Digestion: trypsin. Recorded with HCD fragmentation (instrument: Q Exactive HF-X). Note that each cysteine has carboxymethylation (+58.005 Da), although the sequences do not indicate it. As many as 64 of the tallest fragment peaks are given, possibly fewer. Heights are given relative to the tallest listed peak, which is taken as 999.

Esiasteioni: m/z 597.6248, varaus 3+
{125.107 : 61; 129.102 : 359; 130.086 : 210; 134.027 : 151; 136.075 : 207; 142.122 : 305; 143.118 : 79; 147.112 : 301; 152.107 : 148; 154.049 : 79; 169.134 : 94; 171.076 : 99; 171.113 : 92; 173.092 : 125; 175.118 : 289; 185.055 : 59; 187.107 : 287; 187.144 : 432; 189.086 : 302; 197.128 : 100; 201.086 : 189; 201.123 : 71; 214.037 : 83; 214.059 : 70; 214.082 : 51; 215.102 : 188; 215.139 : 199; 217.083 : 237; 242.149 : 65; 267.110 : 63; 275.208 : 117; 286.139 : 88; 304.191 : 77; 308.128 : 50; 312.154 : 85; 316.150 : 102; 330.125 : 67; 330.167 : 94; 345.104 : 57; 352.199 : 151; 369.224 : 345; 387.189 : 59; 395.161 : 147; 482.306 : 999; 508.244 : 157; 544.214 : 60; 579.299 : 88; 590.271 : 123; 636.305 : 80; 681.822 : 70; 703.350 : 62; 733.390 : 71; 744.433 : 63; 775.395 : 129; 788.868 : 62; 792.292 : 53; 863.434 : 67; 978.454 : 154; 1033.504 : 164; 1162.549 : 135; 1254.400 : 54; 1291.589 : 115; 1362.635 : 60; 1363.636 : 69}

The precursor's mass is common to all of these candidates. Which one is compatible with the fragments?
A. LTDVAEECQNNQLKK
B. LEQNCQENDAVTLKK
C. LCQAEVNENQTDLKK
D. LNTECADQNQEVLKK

The answer is LTDVAEECQNNQLKK, option A. The b and y ions that match come to 11 for A, 2 for B, 2 for C and 2 for D.

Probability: 0.99
Fragment annotation: 129.102 is y1-H2O+, 130.086 is y1-NH3+, 147.112 is y1+, 187.144 is a2+, 197.128 is b2-H2O+, 215.139 is b2+, 275.208 is y2+, 286.139 is internal DVA, 312.154 is b3-H2O+, 316.150 is internal TDV, 330.167 is b3+, 387.189 is internal TDVA, 681.822 is y11++, 744.433 is y6+, 788.868 is y13++, 1033.504 is y8+, 1162.549 is y9+, 1291.589 is y10+, 1362.635 is y11+, 1363.636 is y11+ isotope